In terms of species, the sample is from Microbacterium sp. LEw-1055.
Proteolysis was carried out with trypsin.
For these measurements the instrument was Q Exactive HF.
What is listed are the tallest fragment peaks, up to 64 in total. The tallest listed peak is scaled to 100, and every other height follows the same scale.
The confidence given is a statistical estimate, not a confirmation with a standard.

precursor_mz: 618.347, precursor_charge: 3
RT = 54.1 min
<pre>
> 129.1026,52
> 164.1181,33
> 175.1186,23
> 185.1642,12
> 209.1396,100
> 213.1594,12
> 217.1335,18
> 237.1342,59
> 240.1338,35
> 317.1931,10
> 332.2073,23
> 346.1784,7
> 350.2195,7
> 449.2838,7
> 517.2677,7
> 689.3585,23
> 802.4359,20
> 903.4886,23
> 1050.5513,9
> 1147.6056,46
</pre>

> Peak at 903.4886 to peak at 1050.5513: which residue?
The spacing of 147.0627 matches phenylalanine (F), whose residue mass is 147.0684.

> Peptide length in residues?
It has 17 residues.

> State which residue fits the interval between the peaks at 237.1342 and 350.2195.
The two peaks differ by 113.0853; this matches leucine or isoleucine (L/I), residue mass 113.0841.

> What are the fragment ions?
y1 +R = 175.1186, y3 +AA = 317.1931, y5 +AE = 517.2677, y7 +TA = 689.3585, y8 +L = 802.4359, y9 +T = 903.4886, y10 +F = 1050.5513, y11 +P = 1147.6056, b2 +HV = 237.1342, b3 +L = 350.2195, b4 +V = 449.2838, b3-H2O = 332.2073, a2 = 209.1396, internal-VL-CO = 185.1642, internal-VL = 213.1594, internal-PFT = 346.1784

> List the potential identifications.
HVLVEKPFTLTAAEAAR (99%)

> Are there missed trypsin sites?
It has none.

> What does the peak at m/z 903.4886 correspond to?
The peak at m/z 903.4886 comes from y9, that is, the last 9 residues (TLTAAEAAR), charge 1+.

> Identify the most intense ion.
The annotation at m/z 209.1396 is a2, which stands for the first 2 residues (HV), charge 1+, minus CO.